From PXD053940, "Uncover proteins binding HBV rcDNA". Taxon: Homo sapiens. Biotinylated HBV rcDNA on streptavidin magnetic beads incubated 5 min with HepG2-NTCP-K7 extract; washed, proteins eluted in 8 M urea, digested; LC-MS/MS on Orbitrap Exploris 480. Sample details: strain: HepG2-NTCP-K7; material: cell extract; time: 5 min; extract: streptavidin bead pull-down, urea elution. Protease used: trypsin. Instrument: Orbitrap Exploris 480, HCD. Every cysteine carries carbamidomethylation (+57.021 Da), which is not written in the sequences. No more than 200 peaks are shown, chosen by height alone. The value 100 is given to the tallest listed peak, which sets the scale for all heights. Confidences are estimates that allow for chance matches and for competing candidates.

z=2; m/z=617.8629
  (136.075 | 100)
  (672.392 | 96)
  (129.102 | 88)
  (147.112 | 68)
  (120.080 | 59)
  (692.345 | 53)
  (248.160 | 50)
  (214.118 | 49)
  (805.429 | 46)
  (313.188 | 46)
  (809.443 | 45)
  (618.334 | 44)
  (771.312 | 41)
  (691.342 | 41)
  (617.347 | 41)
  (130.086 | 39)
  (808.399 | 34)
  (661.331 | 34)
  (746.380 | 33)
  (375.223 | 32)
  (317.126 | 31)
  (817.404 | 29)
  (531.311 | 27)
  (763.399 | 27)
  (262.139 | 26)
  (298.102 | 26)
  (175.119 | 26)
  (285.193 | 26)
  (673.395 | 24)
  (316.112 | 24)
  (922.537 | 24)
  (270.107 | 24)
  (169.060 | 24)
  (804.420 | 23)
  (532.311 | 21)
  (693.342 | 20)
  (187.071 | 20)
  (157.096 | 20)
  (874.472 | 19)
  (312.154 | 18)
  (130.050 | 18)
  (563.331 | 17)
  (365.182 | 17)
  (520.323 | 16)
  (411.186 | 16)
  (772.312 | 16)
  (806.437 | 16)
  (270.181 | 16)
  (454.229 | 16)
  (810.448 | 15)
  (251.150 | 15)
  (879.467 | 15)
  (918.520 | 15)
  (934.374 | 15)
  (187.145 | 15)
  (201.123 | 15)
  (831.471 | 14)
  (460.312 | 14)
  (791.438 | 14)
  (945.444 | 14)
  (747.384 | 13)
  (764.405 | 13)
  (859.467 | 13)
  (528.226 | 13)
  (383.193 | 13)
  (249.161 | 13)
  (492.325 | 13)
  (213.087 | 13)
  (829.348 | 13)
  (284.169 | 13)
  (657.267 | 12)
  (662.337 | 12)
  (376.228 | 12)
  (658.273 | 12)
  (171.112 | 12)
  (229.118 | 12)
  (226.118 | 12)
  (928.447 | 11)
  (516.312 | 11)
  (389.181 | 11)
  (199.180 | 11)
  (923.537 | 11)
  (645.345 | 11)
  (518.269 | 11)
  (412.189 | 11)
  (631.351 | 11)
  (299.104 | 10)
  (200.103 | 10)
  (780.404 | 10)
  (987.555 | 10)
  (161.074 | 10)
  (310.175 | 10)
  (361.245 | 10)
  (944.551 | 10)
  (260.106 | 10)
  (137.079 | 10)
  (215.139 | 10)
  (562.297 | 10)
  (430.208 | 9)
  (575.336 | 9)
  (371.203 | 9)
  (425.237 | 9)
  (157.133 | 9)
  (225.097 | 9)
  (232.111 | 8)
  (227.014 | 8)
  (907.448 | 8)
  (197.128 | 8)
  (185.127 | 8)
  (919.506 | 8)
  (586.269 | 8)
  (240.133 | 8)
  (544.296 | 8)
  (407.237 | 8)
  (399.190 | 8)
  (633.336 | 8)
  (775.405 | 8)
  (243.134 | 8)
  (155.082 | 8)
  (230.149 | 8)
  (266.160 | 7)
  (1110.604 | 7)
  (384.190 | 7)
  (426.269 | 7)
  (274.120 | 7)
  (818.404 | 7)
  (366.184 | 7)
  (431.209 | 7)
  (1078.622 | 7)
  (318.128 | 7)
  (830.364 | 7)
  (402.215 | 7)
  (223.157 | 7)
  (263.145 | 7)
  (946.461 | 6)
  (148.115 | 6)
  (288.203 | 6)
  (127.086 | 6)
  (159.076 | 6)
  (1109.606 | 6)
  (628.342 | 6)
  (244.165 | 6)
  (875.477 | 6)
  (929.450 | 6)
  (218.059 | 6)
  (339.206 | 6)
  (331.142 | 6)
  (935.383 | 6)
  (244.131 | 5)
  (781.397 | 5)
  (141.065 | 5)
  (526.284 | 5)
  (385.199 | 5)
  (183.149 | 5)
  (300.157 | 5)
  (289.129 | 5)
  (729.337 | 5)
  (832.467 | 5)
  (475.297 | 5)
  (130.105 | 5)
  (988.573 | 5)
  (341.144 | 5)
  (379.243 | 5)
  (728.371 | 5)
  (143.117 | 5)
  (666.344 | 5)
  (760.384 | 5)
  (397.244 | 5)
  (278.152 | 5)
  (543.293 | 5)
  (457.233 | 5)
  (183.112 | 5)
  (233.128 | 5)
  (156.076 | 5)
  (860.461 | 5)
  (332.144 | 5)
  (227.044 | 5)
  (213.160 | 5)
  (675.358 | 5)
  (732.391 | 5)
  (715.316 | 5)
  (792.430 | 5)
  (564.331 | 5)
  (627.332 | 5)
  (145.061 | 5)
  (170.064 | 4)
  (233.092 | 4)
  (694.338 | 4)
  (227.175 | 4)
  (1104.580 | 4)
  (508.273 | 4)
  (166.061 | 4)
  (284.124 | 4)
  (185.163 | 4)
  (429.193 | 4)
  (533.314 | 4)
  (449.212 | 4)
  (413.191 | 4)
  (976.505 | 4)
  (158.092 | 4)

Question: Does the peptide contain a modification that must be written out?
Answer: Yes, as follows: carbamylation on the N-terminus.

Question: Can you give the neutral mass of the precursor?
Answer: (m/z − 1.00728) × 2 = 1233.711 Da.

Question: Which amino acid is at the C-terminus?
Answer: K = lysine.

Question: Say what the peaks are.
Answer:
a1	129.102
y1-17	130.086
a1 M+1	130.105
y1	147.112
y1 M+1	148.115
b1	157.096
b2	214.118
y2-18	230.149
y2	248.160
y2 M+1	249.161
int. GVL	270.181
a3	285.193
int. PDV	312.154
b3	313.188
y3	361.245
int. GVLH	407.237
int. PDVI	425.237
b4	426.269
int. HPDV	449.212
y4	460.312
int. PDVIT	526.284
y10-17^2	531.311
b5	563.331
b5 M+1	564.331
y5	575.336
y6	672.392
y6 M+1	673.395
b7	775.405
y7-18	791.438
y7-17	792.430
y7	809.443
y7 M+1	810.448
b8	874.472
b8 M+1	875.477
y8	922.537
y8 M+1	923.537
b9	987.555
y10	1078.622

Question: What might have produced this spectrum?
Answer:
- (carb)-LGVLHPDVITK 0.90

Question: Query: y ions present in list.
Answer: y1, y2, y3, y4, y5, y6, y7, y8 and y10.

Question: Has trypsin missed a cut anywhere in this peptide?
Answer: None.

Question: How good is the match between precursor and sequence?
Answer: Taking 617.8613 as the calculated m/z, the error equals +2.5 ppm.